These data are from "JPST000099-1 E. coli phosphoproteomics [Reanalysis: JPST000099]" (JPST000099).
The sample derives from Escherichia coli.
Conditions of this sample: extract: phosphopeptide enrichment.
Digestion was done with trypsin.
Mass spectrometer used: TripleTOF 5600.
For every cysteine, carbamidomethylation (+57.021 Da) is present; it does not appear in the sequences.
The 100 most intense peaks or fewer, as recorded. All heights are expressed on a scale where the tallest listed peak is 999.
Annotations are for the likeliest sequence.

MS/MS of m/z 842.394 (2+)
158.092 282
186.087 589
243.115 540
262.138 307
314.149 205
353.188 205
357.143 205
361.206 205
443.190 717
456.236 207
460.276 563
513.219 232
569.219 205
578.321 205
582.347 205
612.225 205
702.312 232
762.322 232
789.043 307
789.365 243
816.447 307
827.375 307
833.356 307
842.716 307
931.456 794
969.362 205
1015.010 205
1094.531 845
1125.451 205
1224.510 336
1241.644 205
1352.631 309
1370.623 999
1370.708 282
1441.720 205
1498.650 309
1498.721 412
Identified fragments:
* 262.138 = y2 +DK
* 361.206 = y3 +V
* 460.276 = y4 +V
* 816.447 = y7 +QEV
* 931.456 = y8 +D
* 1094.531 = y9 +Y
* 1370.623 = y11 +EF
* 1498.721 = y13 +GA
* 186.087 = b2 +NA
* 314.149 = b4 +GA
* 443.190 = b5 +E
* 1125.451 = b10
* 1224.510 = b11 +V
* 1352.631 = y11-H2O
* 158.092 = a2
Likeliest peptide: NAGAEFYDQEVVVDK
Match confidence: secure
Species: Escherichia coli
Measured neutral mass: 1682.773 Da
Order taken from the database: N1-A2, G3-A4, Q9-E10, D14-K15